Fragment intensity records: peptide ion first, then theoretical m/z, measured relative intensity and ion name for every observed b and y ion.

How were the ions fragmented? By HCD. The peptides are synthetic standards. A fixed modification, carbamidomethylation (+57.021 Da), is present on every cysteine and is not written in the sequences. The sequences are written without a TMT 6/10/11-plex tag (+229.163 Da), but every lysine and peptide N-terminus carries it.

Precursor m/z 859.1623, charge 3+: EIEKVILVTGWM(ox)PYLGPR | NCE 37
1382.902/3 [b(8)]
1283.834/2 [b(7)]
1193.577/5 [y(10)]
1170.750/3 [b(6)]
1057.666/5 [b(5)]
958.597/3 [b(4)]
937.547/3 [b(12)(2+)]
864.029/5 [b(11)(2+)]
770.989/19 [b(10)(2+)]
742.479/20 [b(9)(2+)]
702.393/27 [y(6)]
691.955/51 [b(8)(2+)]
642.421/98 [b(7)(2+)]
605.341/3 [y(5)]
601.339/13 [b(3)]
585.879/100 [b(6)(2+)]
529.337/81 [b(5)(2+)]
479.802/37 [b(4)(2+)]
472.297/8 [b(2)]
442.277/4 [y(4)]
359.213/21 [b(1)]
329.193/8 [y(3)]
272.172/4 [y(2)]
175.119/5 [y(1)]

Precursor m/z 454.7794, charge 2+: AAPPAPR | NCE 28
637.387/100 [b(5)]
608.352/28 [y(6)]
537.314/43 [y(5)]
469.297/7 [b(3)]
372.244/72 [b(2)]
301.207/31 [b(1)]
272.172/9 [y(2)]
175.119/23 [y(1)]

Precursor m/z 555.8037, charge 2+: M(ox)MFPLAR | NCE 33
936.488/9 [b(6)]
865.451/16 [b(5)]
734.402/25 [y(6)]
655.315/23 [b(3)]
603.361/14 [y(5)]
508.246/15 [b(2)]
456.293/11 [y(4)]
377.206/9 [b(1)]
246.156/6 [y(2)]
175.119/100 [y(1)]

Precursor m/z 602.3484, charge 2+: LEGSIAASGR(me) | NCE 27
1015.562/34 [b(9)]
958.541/22 [b(8)]
871.509/34 [b(7)]
861.442/88 [y(9)]
800.472/48 [b(6)]
732.400/90 [y(8)]
729.434/32 [b(5)]
616.350/19 [b(4)]
588.346/25 [y(6)]
475.262/17 [y(5)]
472.297/100 [b(2)]
343.254/86 [b(1)]
189.135/49 [y(1)]

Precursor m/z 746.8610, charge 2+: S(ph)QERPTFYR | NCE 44
968.495/2 [y(7)]
839.452/4 [y(6)]
683.351/72 [y(5)]
586.298/8 [y(4)]
548.780/2 [y(8)(2+)]
485.251/12 [y(3)]
484.751/3 [y(7)(2+)]
420.230/8 [y(6)(2+)]
342.179/2 [y(5)(2+)]
338.182/17 [y(2)]
175.119/100 [y(1)]

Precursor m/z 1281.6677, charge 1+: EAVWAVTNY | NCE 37
986.551/2 [b(7)]
885.503/10 [b(6)]
786.435/56 [b(5)]
715.398/60 [b(4)]
529.318/100 [b(3)]
430.250/89 [b(2)]
359.213/37 [b(1)]

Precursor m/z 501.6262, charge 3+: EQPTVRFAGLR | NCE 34
784.440/6 [b(5)]
685.372/18 [b(4)]
664.880/68 [b(10)(2+)]
608.338/70 [b(9)(2+)]
579.827/8 [b(8)(2+)]
572.833/43 [y(10)(2+)]
563.330/40 [y(5)]
544.309/4 [b(7)(2+)]
508.804/21 [y(9)(2+)]
487.271/100 [b(2)]
470.774/24 [b(6)(2+)]
416.262/19 [y(4)]
409.753/5 [y(7)(2+)]
360.219/6 [y(6)(2+)]
359.213/23 [b(1)]
345.224/13 [y(3)]
282.169/2 [y(5)(2+)]
175.119/66 [y(1)]

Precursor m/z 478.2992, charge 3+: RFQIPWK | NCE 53
774.482/1 [b(4)]
661.398/21 [b(3)]
659.408/15 [y(3)]
562.355/46 [y(2)]
533.340/95 [b(2)]
436.271/2 [b(5)(2+)]
387.745/2 [b(4)(2+)]
386.271/42 [b(1)]
376.276/100 [y(1)]
331.203/37 [b(3)(2+)]
267.173/17 [b(2)(2+)]
193.639/86 [b(1)(2+)]

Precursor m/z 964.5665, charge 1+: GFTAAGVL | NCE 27
833.472/100 [b(7)]
734.403/52 [b(6)]
677.382/65 [b(5)]
606.345/50 [b(4)]
535.308/30 [b(3)]
434.260/21 [b(2)]
287.192/6 [b(1)]

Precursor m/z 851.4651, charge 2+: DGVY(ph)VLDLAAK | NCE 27
1357.733/48 [y(10)]
1326.654/13 [b(10)]
1300.712/5 [y(9)]
1255.617/14 [b(9)]
1201.643/8 [y(8)]
1184.580/11 [b(8)]
1071.496/45 [b(7)]
958.613/7 [y(7)]
956.469/11 [b(6)]
859.545/11 [y(6)]
843.385/12 [b(5)]
746.461/11 [y(5)]
744.317/9 [b(4)]
631.434/51 [y(4)]
518.350/21 [y(3)]
501.287/12 [b(3)]
447.313/24 [y(2)]
402.219/12 [b(2)]
376.276/30 [y(1)]
345.197/100 [b(1)]